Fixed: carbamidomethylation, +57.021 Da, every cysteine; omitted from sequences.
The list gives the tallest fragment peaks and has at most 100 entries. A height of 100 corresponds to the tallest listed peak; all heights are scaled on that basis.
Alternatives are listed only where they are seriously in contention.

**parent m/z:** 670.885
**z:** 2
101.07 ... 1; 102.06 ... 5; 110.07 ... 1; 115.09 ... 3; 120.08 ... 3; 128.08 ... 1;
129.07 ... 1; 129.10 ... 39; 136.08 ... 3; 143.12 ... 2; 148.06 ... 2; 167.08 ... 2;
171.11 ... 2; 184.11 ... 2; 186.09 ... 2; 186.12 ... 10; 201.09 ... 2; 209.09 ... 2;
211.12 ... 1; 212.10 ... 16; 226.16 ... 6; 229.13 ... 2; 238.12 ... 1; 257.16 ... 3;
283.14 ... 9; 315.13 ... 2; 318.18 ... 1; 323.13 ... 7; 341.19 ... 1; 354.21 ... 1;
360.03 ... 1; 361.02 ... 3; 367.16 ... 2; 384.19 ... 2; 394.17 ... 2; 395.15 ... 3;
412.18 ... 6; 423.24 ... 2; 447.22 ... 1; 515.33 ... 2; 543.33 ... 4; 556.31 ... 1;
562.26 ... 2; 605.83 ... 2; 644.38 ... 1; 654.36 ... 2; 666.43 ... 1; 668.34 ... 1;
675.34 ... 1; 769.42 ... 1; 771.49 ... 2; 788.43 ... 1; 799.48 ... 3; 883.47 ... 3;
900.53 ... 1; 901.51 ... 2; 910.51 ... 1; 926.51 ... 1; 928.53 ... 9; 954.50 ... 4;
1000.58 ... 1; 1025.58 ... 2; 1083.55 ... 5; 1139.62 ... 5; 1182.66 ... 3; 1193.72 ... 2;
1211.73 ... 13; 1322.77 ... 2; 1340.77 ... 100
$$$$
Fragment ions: 148.06 = y1, 562.26 = y6, 675.34 = y7, 788.43 = y8, 901.51 = y9, 1000.58 = y10, 341.19 = b3, 666.43 = b6, 1193.72 = b12, 167.08 = b2-H2O, 423.24 = b4-NH3, 1340.77 = precursor, 102.06 = imm. E
Peptide: (+42.01)-AARVLIIGSGGRE
Confidence: fairly confident
Calculated mass: 1339.7572 Da
Intensity explained: 37%
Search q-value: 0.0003
Source protein: Trifunctional purine biosynthetic protein adenosine-3 (GART, P22102)
Species: Homo sapiens
Precursor neutral mass: 1339.755 Da
Residues the ladder does not order: A1-R3, G8-R12

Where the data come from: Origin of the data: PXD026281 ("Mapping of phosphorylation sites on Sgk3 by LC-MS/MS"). The sample originates from Homo sapiens. Cleavage enzyme: Glu-C. Run on Q Exactive. Multiply charged fragments may be listed at their singly charged m/z, since the data were charge-deconvoluted.